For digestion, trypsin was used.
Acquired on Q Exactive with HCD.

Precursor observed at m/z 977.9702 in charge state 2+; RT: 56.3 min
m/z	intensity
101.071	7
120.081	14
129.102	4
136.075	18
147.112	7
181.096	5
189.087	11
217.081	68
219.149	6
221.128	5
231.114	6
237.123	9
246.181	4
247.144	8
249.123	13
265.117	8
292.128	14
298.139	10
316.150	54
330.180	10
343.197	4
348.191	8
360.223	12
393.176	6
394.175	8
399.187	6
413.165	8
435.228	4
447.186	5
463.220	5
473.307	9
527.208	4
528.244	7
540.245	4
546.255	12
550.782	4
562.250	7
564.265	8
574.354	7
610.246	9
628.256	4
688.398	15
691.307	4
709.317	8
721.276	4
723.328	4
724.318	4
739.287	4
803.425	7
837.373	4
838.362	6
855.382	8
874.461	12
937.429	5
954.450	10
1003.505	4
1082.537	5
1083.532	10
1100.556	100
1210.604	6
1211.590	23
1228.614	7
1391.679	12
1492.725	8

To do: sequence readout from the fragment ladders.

Precursor m/z 977.9702, charge 2+, neutral mass 1953.926 Da.

With water plus a proton (19.018) as the starting point, the y ladder from the C-terminus reads:
y1 147.112: +128.094 = K
y2 246.181: +99.069 = V
y3 360.223: +114.042 = N
y4 473.307: +113.084 = L/I
y5 574.354: +101.047 = T
y6 688.398: +114.044 = N
y7 803.425: +115.027 = D
y8 874.461: +71.036 = A
y9 1003.505: +129.044 = E
y10 1100.556: +97.051 = P
y11 1228.614: +128.058 = Q
y12 1391.679: +163.065 = Y
y13 1492.725: +101.046 = T
Difference between MH+ and the last y ion: 462.21 = an unresolved gap

Here is the b series, read from the N-terminus and starting from a proton (1.007):
b2 217.081: +216.074 = a gap that could be C + L/I, or D + T, or E + S
b3 316.150: +99.069 = V
b4 463.220: +147.070 = F
b5 564.265: +101.045 = T
b7 855.382: +291.117 = a gap that could be Q + Y

So far the sequence reads <gap 216.074>VFTYQPEADNTLNVK, with masses in place of the unread parts. L = Leu or Ile.

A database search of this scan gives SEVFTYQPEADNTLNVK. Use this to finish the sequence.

216.074 Da is SE, whose residues add up to 216.075.
Total: 1953.932 Da calculated, 1953.926 Da from the precursor.

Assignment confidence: secure, 99%
Assignments: 101.071 [imm Q] | 120.081 [imm F] | 129.102 [y1-H2O] | 136.075 [imm Y] | 147.112 [y1] | 189.087 [a2] | 217.081 [b2] | 219.149 [internal VF-CO] | 221.128 [internal FT-CO] | 231.114 [internal FT-H2O] | 237.123 [internal TY-CO] | 246.181 [y2] | 247.144 [internal VF] | 249.123 [internal FT] | 265.117 [internal TY] | 292.128 [internal YQ] | 298.139 [b3-H2O] | 316.150 [b3] | 330.180 [internal VFT-H2O] | 343.197 [y3-NH3] | 348.191 [internal VFT] | 360.223 [y3] | 393.176 [internal TYQ] | 413.165 [internal PEAD] | 463.220 [b4] | 473.307 [y4] | 527.208 [internal PEADN] | 540.245 [internal FTYQ] | 546.255 [b5-H2O] | 550.782 [y10++] | 564.265 [b5] | 574.354 [y5] | 628.256 [internal PEADNT] | 688.398 [y6] | 709.317 [b6-H2O] | 803.425 [y7] | 837.373 [b7-H2O] | 838.362 [b7-NH3] | 855.382 [b7] | 874.461 [y8] | 1003.505 [y9] | 1082.537 [y10-H2O] | 1083.532 [y10-NH3] | 1100.556 [y10] | 1210.604 [y11-H2O] | 1211.590 [y11-NH3] | 1228.614 [y11] | 1391.679 [y12] | 1492.725 [y13]